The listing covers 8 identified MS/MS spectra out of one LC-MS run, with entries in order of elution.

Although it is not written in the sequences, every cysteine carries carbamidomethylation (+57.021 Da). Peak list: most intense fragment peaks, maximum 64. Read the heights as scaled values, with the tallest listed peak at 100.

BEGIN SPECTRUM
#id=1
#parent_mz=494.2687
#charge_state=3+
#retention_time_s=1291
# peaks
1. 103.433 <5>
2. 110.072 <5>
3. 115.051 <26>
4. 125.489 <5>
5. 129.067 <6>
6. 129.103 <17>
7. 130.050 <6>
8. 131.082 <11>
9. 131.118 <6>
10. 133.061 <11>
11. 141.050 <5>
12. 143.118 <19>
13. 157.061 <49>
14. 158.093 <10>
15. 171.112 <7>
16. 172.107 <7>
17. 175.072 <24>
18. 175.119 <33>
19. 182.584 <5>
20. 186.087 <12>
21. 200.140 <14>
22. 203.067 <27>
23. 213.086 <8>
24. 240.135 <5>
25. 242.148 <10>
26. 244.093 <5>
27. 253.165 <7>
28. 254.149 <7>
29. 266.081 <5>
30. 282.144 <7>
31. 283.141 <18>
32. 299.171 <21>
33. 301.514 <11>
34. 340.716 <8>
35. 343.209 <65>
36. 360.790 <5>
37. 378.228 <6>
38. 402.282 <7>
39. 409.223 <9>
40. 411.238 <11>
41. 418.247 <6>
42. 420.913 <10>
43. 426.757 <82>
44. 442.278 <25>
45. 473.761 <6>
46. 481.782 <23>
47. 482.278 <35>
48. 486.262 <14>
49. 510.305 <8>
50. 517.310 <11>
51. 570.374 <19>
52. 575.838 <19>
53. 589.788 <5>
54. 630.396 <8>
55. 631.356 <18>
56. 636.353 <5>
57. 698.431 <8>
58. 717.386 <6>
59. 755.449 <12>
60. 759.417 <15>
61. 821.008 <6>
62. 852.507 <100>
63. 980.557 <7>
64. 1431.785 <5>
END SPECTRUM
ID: SDQGLQPGQKVPAR (99%)
Modifications: none; Monoisotopic mass: 1479.7794 Da; Mass error: +3.3 ppm; Intensity explained: 63%; Backbone bonds with an ion: 10 of 13; Measured neutral mass: 1479.784 Da
Peak annotations:
852.51 → y8
426.76 → y8^2
343.21 → y3
482.28 → y9-NH3^2
175.12 → y1
203.07 → b2
442.28 → y4
175.07 → a2
299.17 → int(QGL)
570.37 → y5
143.12 → int(GL-CO)
575.84 → y11^2
283.14 → int(QPG)
631.36 → y12-NH3^2
186.09 → int(QG)
755.45 → y7
411.24 → int(PGQK)
242.15 → int(LQ)
158.09 → y1-NH3
698.43 → y6
510.31 → int(PGQKV)
172.11 → y3^2
171.11 → int(GL)
980.56 → y9
378.23 → y7^2
418.25 → y8-NH3^2
244.09 → int(DQ)

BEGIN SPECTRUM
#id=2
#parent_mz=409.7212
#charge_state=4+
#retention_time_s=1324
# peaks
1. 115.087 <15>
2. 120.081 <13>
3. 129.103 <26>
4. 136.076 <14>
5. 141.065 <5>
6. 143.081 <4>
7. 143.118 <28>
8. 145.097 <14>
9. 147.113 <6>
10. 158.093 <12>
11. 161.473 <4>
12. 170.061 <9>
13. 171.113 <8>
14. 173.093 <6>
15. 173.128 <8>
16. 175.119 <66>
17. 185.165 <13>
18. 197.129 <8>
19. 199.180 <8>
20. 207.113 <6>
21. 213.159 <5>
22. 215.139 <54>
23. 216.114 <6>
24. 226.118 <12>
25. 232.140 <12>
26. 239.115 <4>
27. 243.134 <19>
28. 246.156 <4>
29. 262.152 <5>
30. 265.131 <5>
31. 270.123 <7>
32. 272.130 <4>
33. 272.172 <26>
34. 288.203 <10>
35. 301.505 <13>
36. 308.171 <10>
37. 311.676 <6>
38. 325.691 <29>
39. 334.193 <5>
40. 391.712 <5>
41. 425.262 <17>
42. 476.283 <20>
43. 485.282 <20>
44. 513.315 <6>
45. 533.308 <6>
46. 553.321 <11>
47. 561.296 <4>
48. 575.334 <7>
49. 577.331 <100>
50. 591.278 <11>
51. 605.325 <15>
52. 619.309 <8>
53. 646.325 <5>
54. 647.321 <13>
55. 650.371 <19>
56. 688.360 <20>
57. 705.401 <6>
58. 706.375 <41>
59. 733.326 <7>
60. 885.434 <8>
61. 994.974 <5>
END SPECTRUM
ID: TADRLKDADPQHLR (90%)
Modifications: none; Monoisotopic mass: 1634.8489 Da; Mass error: +4.2 ppm; Intensity explained: 23%; Backbone bonds with an ion: 6 of 13; Measured neutral mass: 1634.856 Da
Peak annotations:
175.12 → y1
325.69 → y5^2
650.37 → y5
425.26 → y3
145.10 → a2
158.09 → y1-NH3
553.32 → y4
288.20 → y2
513.32 → int(DRLK)
173.09 → b2
391.71 → b7-H2O^2

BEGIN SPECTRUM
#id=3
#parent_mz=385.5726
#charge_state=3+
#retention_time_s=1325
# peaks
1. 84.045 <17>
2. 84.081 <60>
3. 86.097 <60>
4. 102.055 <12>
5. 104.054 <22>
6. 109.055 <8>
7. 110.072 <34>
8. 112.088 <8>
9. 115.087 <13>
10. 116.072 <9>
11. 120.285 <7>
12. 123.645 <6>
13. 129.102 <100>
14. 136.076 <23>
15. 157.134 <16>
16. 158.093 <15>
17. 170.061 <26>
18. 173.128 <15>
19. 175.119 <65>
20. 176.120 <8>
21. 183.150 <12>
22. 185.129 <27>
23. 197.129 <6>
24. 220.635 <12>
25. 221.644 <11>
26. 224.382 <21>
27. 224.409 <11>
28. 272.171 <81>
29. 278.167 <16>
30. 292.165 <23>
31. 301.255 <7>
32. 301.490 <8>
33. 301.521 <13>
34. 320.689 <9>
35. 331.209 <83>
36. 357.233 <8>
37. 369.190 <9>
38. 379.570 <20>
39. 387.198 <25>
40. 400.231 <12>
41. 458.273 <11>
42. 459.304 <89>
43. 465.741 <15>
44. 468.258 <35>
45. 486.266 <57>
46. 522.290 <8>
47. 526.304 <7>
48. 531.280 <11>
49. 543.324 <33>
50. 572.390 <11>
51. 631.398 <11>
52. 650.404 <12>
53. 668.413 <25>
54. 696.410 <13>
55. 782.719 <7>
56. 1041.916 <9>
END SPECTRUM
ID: ETRVPIKGVR (99%)
Modifications: none; Monoisotopic mass: 1153.6931 Da; Mass error: +2.4 ppm; Intensity explained: 51%; Backbone bonds with an ion: 6 of 9; Measured neutral mass: 1153.696 Da
Peak annotations:
459.30 → y4
331.21 → y3
175.12 → y1
84.08 → imm K-NH3
86.10 → imm L/I
486.27 → b4
468.26 → b4-H2O
668.41 → a6
387.20 → b3
292.17 → b5^2
379.57 → precursor-H2O^3
84.05 → imm E-H2O
158.09 → y1-NH3
696.41 → b6
102.06 → a1
221.64 → y4-NH3^2
572.39 → y5
458.27 → a4
369.19 → b3-H2O
112.09 → imm R-NH3
197.13 → int(VP)

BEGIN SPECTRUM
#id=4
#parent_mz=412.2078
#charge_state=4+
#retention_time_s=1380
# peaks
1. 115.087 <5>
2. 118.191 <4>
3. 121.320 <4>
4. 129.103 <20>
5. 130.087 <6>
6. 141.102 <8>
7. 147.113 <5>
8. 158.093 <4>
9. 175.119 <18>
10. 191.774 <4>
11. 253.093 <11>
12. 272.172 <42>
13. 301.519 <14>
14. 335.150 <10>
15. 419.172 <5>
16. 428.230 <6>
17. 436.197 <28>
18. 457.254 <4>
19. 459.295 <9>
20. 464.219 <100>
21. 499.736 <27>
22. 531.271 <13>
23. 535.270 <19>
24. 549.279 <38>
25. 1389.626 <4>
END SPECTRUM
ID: REGRPSEDAVLTCR (90%)
Modifications: only the fixed ones; Monoisotopic mass: 1644.8002 Da; Mass error: +1.1 ppm; Intensity explained: 60%; Backbone bonds with an ion: 6 of 13; Measured neutral mass: 1644.802 Da
Peak annotations:
464.22 → b8^2
549.28 → y4
436.20 → y3
499.74 → b9^2
175.12 → y1
531.27 → y4-H2O
335.15 → y2
419.17 → y3-NH3
158.09 → y1-NH3

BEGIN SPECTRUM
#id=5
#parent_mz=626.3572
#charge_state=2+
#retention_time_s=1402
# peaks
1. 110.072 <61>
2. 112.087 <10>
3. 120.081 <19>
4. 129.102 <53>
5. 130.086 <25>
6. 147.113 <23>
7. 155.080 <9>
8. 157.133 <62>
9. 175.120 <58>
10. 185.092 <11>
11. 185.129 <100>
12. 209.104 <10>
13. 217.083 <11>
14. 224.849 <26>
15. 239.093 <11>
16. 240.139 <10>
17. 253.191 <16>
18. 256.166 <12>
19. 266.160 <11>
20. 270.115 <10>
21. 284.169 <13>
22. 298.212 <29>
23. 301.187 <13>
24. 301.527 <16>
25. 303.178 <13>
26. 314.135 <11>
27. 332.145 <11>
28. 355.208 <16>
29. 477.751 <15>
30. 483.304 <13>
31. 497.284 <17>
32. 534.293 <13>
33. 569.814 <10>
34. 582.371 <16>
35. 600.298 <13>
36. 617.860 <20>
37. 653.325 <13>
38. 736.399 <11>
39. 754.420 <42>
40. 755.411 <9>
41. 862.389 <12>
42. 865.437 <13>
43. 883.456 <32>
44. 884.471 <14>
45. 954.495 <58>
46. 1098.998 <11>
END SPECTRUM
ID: LAIAEGDVKAHK (99%)
Modifications: none; Monoisotopic mass: 1250.6983 Da; Mass error: +1.2 ppm; Intensity explained: 64%; Backbone bonds with an ion: 10 of 11; Measured neutral mass: 1250.700 Da
Peak annotations:
185.13 → b2
157.13 → a2
110.07 → imm H
954.50 → y9
129.10 → y1-H2O
754.42 → y7
883.46 → y8
298.21 → b3
130.09 → y1-NH3
147.11 → y1
355.21 → y3
582.37 → y5
477.75 → y9^2
483.30 → y4
865.44 → y8-H2O
534.29 → y10^2
284.17 → y2
256.17 → int(AIA)
736.40 → y7-H2O
266.16 → y2-H2O
569.81 → y11^2
209.10 → int(AH)

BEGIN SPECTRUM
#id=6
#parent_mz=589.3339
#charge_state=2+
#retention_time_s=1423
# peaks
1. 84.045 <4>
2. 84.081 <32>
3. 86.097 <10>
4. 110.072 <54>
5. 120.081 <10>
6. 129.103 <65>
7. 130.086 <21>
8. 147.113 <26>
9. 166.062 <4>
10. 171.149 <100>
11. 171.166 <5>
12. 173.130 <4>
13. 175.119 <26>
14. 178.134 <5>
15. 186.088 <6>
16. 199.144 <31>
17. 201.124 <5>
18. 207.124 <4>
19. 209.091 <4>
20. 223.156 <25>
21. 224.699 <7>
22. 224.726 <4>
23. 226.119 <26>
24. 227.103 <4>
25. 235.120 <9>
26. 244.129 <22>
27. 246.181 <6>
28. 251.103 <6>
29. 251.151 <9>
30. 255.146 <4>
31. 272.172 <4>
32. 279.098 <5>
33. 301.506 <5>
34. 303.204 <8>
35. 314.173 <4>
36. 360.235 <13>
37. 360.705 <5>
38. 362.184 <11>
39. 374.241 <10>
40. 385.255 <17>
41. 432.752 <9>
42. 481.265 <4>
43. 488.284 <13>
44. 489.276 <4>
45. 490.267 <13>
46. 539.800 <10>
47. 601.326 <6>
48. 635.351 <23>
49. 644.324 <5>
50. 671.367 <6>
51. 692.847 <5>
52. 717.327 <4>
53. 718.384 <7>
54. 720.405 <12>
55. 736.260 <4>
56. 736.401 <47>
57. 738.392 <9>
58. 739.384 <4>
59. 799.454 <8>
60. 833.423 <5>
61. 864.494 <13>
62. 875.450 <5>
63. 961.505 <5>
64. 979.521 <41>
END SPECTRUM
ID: VVDKTFNAGVK (99%)
Modifications: none; Monoisotopic mass: 1176.6503 Da; Mass error: +2.5 ppm; Intensity explained: 60%; Backbone bonds with an ion: 10 of 10; Measured neutral mass: 1176.653 Da
Peak annotations:
171.15 → a2
129.10 → y1-H2O
736.40 → y7
979.52 → y9
84.08 → imm K-NH3
199.14 → b2
147.11 → y1
635.35 → y6
244.13 → int(DK)
130.09 → y1-NH3
490.27 → y9^2
488.28 → y5
864.49 → y8
539.80 → y10^2
374.24 → y4
120.08 → imm F
432.75 → y8^2
303.20 → y3
718.38 → y7-H2O
246.18 → y2
186.09 → int(NA)
961.51 → y9-H2O
314.17 → b3
481.27 → y9-H2O^2

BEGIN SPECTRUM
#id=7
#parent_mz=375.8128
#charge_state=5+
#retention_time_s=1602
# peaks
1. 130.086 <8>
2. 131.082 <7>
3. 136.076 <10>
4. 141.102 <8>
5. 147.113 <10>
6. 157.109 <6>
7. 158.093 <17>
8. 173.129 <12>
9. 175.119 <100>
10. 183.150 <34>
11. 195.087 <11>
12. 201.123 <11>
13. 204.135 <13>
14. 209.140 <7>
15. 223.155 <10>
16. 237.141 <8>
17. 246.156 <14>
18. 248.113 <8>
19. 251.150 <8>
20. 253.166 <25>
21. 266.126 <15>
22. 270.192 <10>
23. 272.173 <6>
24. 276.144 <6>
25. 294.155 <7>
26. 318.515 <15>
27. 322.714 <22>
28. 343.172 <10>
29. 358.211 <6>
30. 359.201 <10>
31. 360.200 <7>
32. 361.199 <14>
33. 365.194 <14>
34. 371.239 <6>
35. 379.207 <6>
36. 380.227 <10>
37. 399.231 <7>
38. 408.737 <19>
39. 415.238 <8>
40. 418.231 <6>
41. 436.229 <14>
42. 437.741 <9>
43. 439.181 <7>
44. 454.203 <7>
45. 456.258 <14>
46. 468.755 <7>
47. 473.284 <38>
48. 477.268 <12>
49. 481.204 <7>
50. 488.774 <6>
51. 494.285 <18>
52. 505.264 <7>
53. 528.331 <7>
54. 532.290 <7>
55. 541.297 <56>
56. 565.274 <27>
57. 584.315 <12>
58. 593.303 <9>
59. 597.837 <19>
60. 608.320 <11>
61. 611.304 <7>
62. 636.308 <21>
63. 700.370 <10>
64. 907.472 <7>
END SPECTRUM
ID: LREGQPIGAHVTLRGDR (99%)
Modifications: none; Monoisotopic mass: 1874.0235 Da; Mass error: +2.2 ppm; Intensity explained: 50%; Backbone bonds with an ion: 10 of 16; Measured neutral mass: 1874.028 Da
Peak annotations:
175.12 → y1
541.30 → y10^2
253.17 → b2-NH3
597.84 → y11^2
408.74 → y7^2
158.09 → y1-NH3
318.52 → y8^3
266.13 → int(GAH)
361.20 → y10^3
456.26 → b4
365.19 → int(GAHV)
173.13 → int(VT-CO)
584.32 → b5
477.27 → y8^2
201.12 → int(VT)
700.37 → y6-NH3
359.20 → y6^2
270.19 → b2
343.17 → int(REG)
399.23 → b3
468.76 → y8-NH3^2
532.29 → y10-H2O^2
379.21 → int(IGAH)
371.24 → a3
157.11 → y1-H2O

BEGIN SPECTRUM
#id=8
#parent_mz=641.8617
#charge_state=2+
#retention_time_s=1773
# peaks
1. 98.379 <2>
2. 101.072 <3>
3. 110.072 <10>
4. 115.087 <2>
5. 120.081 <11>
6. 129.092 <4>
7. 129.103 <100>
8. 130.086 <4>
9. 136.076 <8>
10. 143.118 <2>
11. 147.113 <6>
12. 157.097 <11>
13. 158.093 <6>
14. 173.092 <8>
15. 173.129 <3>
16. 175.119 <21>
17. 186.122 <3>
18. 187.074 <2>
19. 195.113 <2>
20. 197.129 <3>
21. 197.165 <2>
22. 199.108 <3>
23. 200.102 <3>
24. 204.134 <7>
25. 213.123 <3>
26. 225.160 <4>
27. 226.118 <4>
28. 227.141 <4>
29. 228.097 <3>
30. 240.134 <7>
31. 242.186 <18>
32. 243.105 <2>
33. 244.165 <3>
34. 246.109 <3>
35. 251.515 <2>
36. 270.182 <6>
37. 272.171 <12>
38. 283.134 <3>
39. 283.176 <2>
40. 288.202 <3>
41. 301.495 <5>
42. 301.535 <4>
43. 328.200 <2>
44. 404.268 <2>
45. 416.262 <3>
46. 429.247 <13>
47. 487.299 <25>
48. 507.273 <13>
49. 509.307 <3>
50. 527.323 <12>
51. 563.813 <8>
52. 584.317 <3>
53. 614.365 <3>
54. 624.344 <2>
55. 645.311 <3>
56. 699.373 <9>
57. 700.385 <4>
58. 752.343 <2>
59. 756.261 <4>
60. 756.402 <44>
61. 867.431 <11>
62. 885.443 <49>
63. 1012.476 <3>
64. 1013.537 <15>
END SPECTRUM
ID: GVLKEGPDAAGLR (99%)
Modifications: none; Monoisotopic mass: 1281.7041 Da; Mass error: +3.7 ppm; Intensity explained: 67%; Backbone bonds with an ion: 9 of 12; Measured neutral mass: 1281.709 Da
Peak annotations:
129.10 → a2
885.44 → y9
756.40 → y8
487.30 → y5
175.12 → y1
242.19 → a3
1013.54 → y10
507.27 → y10^2
527.32 → b5
157.10 → b2
867.43 → y9-H2O
699.37 → y7
563.81 → y11^2
158.09 → y1-NH3
270.18 → b3
416.26 → y4
509.31 → b5-H2O
584.32 → y6-H2O
200.10 → int(AAG)
288.20 → y2
328.20 → y3-NH3

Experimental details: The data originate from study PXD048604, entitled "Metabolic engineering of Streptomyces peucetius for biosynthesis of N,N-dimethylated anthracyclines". The origin of the sample is Streptomyces peucetius subsp. caesius. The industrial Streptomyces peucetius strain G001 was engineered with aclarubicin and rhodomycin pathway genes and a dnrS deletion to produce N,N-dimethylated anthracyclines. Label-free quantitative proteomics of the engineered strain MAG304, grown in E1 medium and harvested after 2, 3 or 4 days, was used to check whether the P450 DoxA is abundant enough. enzyme=trypsin. Instrument and fragmentation method: Q Exactive HF, HCD.